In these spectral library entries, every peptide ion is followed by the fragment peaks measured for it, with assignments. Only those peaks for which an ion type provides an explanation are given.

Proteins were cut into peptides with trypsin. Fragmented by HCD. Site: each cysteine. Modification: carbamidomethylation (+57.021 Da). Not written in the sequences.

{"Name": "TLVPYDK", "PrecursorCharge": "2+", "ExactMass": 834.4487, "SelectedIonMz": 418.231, "ions": [[147.113, 19, "y1"], [187.144, 100, "a2"], [197.128, 7, "b2-H2O"], [215.139, 46, "b2"], [233.128, 12, "int(PY-CO)"], [244.129, 3, "y2-H2O"], [261.124, 5, "int(PY)"], [261.631, 3, "y4 2+"], [262.139, 29, "y2"], [376.150, 17, "int(PYD)"], [425.203, 17, "y3"], [475.219, 5, "int(VPYD)"], [504.246, 3, "y4-H2O"], [522.255, 63, "y4"], [603.312, 6, "y5-H2O"], [621.324, 31, "y5"]]}
How sure: 99%

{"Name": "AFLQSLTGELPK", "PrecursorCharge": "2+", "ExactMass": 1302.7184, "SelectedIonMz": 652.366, "ions": [[191.118, 84, "a2"], [219.113, 90, "b2"], [226.154, 15, "y2-H2O"], [242.149, 33, "int(LQ)"], [244.165, 72, "y2"], [332.197, 17, "b3"], [357.250, 23, "y3"], [477.766, 14, "y9-H2O 2+"], [543.313, 22, "y5"], [643.340, 69, "b6-NH3"], [757.446, 25, "y7"], [844.480, 100, "y8"], [955.512, 37, "y9-NH3"], [972.535, 36, "y9"], [1085.620, 23, "y10"]]}
How sure: 99%

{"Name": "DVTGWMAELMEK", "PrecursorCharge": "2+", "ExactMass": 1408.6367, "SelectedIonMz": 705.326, "ions": [[147.113, 6, "y1"], [159.076, 6, "int(TG)"], [159.092, 39, "Imm-W"], [187.108, 100, "a2"], [215.102, 40, "b2"], [243.133, 4, "int(EL)"], [244.108, 8, "int(GW)"], [258.145, 11, "y2-H2O"], [276.155, 12, "y2"], [298.139, 8, "b3-H2O"], [314.170, 8, "int(AEL)"], [316.149, 8, "b3"], [332.127, 11, "int(MAE)"], [345.155, 17, "int(TGW)"], [355.161, 14, "b4-H2O"], [373.172, 5, "b4"], [407.195, 21, "y3"], [445.211, 9, "int(MAEL)"], [519.240, 4, "y8 2+"], [520.282, 22, "y4"], [531.253, 8, "a5"], [559.251, 4, "b5"], [649.321, 14, "y5"], [720.360, 43, "y6"], [851.399, 54, "y7"], [1037.477, 15, "y8"], [1094.499, 26, "y9"], [1195.545, 23, "y10"]]}
How sure: 99%

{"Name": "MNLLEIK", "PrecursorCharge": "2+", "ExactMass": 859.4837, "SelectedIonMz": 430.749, "ions": [[147.113, 53, "y1"], [199.180, 23, "int(LL-CO)"], [200.139, 21, "int(NL-CO)"], [215.139, 12, "int(LE-CO)"], [227.176, 25, "int(LL)"], [228.134, 29, "int(NL)"], [229.064, 31, "b2-NH3"], [242.187, 12, "y2-H2O"], [243.134, 37, "int(LE)"], [246.090, 83, "b2"], [260.197, 100, "y2"], [341.219, 31, "int(NLL)"], [356.218, 55, "int(LLE)"], [359.176, 15, "b3"], [371.229, 57, "y3-H2O"], [389.240, 39, "y3"], [470.260, 47, "int(NLLE)"], [502.324, 73, "y4"], [615.407, 76, "y5"], [712.425, 53, "y6-NH3"], [729.449, 93, "y6"]]}
How sure: 99%

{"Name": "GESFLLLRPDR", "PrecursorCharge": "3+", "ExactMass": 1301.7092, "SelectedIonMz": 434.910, "ions": [[159.076, 38, "a2"], [175.119, 36, "y1"], [187.071, 22, "b2"], [207.113, 24, "int(SF-CO)"], [233.165, 4, "int(FL-CO)"], [235.107, 15, "int(SF)"], [261.160, 4, "int(FL)"], [328.695, 7, "y5 2+"], [348.191, 9, "int(SFL)"], [385.237, 29, "y6 2+"], [387.198, 12, "y3"], [441.780, 39, "y7 2+"], [515.314, 24, "y8 2+"], [526.272, 4, "y4-NH3"], [549.828, 4, "y9-H2O 2+"], [550.327, 4, "y9-H2O 2+ M+1"], [558.829, 100, "y9 2+"], [614.346, 7, "y10-H2O 2+"], [639.357, 15, "y5-NH3"], [752.442, 14, "y6-NH3"], [865.531, 7, "y7-NH3"]]}
How sure: 99%

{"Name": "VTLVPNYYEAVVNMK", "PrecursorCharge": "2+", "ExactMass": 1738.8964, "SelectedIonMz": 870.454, "ions": [[173.128, 5, "a2"], [183.113, 21, "b2-H2O"], [201.123, 13, "b2"], [212.103, 17, "int(PN)"], [215.139, 5, "int(TL)"], [278.153, 4, "y2"], [296.197, 100, "b3-H2O"], [314.207, 26, "b3"], [375.167, 18, "y3-NH3"], [385.280, 11, "a4"], [392.195, 12, "y3"], [413.276, 6, "b4"], [491.266, 12, "y4"], [538.231, 5, "int(PNYY)"], [590.332, 9, "y5"], [661.369, 11, "y6"], [664.318, 10, "y11 2+"], [667.273, 9, "int(PNYYE)"], [738.311, 20, "int(PNYYEA)"], [790.413, 10, "y7"], [936.447, 10, "y8-NH3"], [953.479, 13, "y8"], [1116.539, 11, "y9"], [1230.585, 7, "y10"], [1327.635, 81, "y11"]]}
How sure: 99%